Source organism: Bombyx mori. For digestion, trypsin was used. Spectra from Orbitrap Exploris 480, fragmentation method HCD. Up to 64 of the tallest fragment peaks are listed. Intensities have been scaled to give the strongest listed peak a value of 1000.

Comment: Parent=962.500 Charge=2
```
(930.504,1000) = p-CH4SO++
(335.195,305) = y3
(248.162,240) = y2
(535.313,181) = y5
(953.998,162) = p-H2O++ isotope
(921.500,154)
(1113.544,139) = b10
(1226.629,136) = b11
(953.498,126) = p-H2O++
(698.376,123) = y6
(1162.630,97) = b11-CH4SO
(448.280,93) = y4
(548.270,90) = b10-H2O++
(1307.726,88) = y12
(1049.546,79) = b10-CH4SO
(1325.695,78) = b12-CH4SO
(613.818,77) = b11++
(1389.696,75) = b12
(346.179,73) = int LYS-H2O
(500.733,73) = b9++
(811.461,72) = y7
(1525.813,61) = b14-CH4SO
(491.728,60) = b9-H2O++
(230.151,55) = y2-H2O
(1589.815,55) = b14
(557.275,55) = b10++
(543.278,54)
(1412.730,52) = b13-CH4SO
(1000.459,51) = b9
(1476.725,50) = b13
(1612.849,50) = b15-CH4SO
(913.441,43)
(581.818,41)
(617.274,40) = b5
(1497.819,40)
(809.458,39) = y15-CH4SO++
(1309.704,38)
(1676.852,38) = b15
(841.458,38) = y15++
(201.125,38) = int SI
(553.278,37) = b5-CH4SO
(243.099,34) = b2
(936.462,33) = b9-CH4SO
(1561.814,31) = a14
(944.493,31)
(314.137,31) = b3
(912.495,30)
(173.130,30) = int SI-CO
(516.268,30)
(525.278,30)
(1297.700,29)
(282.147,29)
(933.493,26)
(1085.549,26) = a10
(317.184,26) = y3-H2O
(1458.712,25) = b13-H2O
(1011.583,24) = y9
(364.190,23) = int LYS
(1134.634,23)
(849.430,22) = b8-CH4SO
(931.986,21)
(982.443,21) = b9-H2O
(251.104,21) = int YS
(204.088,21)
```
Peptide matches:
  [Acetyl]-AEAM[Oxidation]RPAQSILYSLSTK | 75%
Precursor neutral mass: 1922.985 Da